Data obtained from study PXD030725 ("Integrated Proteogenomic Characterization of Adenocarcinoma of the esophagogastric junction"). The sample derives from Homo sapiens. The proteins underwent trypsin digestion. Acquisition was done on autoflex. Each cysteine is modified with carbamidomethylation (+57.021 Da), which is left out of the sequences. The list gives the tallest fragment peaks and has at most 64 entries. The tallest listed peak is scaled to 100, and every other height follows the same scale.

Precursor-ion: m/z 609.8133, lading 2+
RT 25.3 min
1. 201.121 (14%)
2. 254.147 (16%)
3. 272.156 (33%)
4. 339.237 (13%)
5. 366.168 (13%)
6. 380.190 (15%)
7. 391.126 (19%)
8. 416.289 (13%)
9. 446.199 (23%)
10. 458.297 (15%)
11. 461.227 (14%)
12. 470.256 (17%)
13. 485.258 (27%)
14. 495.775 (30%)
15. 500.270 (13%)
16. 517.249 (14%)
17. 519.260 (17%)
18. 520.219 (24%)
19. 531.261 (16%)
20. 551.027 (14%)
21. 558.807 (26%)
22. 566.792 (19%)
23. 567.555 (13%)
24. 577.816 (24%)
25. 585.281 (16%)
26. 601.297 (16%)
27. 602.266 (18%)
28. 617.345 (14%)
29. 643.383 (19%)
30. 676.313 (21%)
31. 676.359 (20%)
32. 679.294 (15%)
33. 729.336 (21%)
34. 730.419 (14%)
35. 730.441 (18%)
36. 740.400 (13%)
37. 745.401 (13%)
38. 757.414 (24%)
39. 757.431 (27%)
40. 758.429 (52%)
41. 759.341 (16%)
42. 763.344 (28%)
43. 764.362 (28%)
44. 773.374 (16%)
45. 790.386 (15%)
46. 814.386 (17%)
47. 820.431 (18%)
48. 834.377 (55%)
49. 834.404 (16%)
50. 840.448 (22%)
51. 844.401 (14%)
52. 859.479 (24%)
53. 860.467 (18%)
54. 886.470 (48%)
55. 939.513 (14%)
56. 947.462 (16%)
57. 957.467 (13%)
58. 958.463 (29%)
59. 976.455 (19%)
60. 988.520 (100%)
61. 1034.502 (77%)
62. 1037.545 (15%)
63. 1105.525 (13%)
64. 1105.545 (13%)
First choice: IASLASGVEN[+0.9840]EK [0.90]
Mods: deamidation on N10
Molecular formula: C51H87N13O21
Calculated monoisotopic mass: 1217.6139 Da
Mass error: -1.6 ppm
Source protein: Potassium-transporting ATPase alpha chain 1 (ATP4A, P20648)
Location: 281-292
Protein's organism: Homo sapiens
Neutral mass: 1217.612 Da
Residues the ladder does not order: G7-V8, E9-K12
Ion assignments: [(520.219, "y4"), (676.313, "y6"), (763.344, "y7"), (834.377, "y8"), (947.462, "y9"), (1034.502, "y10"), (1105.545, "y11"), (272.156, "b3"), (602.266, "y5-NH3"), (254.147, "b3-H2O"), (601.297, "p-NH3 2+")]